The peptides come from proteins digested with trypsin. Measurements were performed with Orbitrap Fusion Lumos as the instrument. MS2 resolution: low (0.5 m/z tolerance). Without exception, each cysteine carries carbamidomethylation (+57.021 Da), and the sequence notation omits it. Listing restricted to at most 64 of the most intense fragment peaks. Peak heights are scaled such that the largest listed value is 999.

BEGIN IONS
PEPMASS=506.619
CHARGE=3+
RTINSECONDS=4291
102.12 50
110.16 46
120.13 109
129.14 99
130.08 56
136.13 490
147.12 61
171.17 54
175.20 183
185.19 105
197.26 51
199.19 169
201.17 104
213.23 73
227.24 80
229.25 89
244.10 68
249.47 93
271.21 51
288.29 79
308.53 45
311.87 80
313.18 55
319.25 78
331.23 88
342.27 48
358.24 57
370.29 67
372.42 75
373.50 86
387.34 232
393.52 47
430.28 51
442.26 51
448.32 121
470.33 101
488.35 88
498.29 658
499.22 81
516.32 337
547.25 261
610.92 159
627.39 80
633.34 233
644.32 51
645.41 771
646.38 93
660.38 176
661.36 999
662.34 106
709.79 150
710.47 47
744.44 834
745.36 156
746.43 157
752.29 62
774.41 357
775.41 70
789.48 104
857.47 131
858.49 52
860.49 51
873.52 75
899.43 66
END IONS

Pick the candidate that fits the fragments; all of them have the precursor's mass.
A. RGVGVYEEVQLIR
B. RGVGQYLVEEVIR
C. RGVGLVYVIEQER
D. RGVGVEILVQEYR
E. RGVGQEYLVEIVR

Answer: B

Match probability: 99%
Fragment ions:
y1	175.20
y2	288.29
y3	387.34
y4	516.32
y5	645.41
y6	744.44
y7	857.47
b3	313.18
b5	498.29
b6	661.36
b6(2+)	331.23
b7	774.41
b8	873.52
y2-17	271.21
y5-18	627.39
a1	129.14
a4	342.27
a5	470.33
imm(Y)	136.13
b5 13C	499.22
y5 13C	646.38
b6 13C	662.34
y6 13C	745.36
b7 13C	775.41
y7 13C	858.49